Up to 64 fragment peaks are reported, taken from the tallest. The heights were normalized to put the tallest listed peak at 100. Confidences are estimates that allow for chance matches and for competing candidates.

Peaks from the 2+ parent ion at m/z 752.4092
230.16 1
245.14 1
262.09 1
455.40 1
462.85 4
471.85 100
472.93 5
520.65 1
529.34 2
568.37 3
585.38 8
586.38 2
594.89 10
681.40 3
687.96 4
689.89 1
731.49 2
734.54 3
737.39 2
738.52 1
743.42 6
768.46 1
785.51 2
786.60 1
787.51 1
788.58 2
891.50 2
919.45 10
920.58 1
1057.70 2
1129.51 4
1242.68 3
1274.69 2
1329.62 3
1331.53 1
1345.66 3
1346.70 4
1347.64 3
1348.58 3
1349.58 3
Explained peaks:
ion	m/z
y(5)	585.38
y(6)^2	471.85
y(8)^2	594.89
y(10)^2	687.96
b(6)	919.45
b(8)	1129.51
b(9)	1242.68
b(10)	1329.62
y(5)-NH3	568.37
y(6)-H2O^2	462.85
parent-H2O^2	743.42
y(5) 13C	586.38
b(6) 13C	920.58
Peptide call: (ac)-SGEMDK(tmt)PLISR 99%
PTMs: acetylation on the N-terminus and a TMT 6/10/11-plex tag on K6 | Calculated monoisotopic mass: 1502.7966 Da | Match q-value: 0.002 | Source protein: Metalloreductase STEAP3 (Steap3, Q8CI59) | Taxon: Mus musculus | Precursor neutral mass: 1502.804 Da

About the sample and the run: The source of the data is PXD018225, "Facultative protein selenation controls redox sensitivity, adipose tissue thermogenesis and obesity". Material from Mus musculus was analysed. The enzyme used for digestion was trypsin. Acquisition: CID on LTQ Orbitrap Velos. Fragments were measured at unit resolution, so match them within 0.5 m/z.